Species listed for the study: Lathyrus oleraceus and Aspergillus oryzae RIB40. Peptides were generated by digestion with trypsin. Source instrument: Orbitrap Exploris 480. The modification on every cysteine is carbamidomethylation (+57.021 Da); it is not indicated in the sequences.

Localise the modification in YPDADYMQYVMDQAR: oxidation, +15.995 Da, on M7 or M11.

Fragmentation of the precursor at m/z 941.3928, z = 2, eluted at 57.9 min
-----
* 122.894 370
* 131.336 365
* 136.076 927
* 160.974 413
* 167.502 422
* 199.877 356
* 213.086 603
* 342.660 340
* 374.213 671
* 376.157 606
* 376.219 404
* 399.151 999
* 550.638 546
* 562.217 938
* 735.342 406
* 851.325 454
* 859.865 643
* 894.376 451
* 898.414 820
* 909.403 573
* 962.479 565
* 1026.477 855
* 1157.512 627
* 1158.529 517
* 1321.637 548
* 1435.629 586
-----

The fragment evidence, y6 at 735.342, y7 at 898.414 and y8 at 1026.477, agrees with M11 but not with M7. Modification site M11, peptide YPDADYMQYVM[Oxidation]DQAR.

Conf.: very strong
Fragment ions:
ion	m/z
y3 +QAR	374.21
y6 +VM[Oxidation]D	735.34
y7 +Y	898.41
y8 +Q	1026.48
y9 +M	1157.51
y11 +DY	1435.63
y14++ +PDA	859.87
b3 +YPD	376.16
b5 +AD	562.22
y8-CH4SO	962.48
parent-CH4SO++	909.40
internal-PD	213.09
internal-PDAD	399.15
immonium Y	136.08